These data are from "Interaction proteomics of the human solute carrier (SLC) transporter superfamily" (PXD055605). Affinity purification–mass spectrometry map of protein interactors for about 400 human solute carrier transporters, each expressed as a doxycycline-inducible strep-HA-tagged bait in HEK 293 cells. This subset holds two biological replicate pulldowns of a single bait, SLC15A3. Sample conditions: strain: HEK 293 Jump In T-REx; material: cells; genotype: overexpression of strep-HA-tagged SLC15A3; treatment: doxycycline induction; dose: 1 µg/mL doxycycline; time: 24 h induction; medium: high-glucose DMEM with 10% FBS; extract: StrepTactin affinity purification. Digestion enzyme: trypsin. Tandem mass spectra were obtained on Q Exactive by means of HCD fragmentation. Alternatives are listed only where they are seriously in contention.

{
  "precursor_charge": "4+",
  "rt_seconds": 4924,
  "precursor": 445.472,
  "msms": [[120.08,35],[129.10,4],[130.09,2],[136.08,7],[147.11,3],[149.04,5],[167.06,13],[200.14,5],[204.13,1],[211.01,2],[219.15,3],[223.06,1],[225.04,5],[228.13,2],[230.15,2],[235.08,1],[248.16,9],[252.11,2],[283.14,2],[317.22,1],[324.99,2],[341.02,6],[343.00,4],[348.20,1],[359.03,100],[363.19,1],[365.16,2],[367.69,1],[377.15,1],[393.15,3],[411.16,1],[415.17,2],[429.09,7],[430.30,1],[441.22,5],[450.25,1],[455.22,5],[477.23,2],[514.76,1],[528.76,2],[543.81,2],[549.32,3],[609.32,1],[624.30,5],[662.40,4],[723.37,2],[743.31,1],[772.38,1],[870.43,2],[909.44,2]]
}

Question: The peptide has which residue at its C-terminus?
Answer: Lysine (K)

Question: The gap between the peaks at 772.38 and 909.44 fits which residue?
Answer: Gap of 137.06 observed, consistent with residue mass 137.06 for histidine (H).

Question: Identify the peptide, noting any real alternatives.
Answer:
  FYNHPLHFVFNDTK (0.99)

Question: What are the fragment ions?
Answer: 120.08 Imm-F | 129.10 y1-18 | 130.09 y1-17 | 136.08 Imm-Y | 147.11 y1 | 230.15 y2-18 | 248.16 y2 | 283.14 a2 | 348.20 HPL internal | 363.19 y3 | 377.15 FND internal | 415.17 YNH internal | 455.22 b7(2+) | 477.23 y4 | 528.76 b8(2+) | 609.32 y10(2+) | 624.30 y5 | 723.37 y6 | 772.38 b6 | 870.43 y7 | 909.44 b7

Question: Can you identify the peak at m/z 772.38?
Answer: The m/z 772.38 peak is b6, meaning the first 6 residues (FYNHPL), charge 1+.

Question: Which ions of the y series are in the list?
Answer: y1, y2, y3, y4, y5, y6, y7 and y10.

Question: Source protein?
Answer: Metal transporter CNNM2 (CNNM2, Q9H8M5), residues 517 to 530; the same sequence is also encoded elsewhere (other genes: 1).

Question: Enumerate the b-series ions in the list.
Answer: b6, b7 and b8.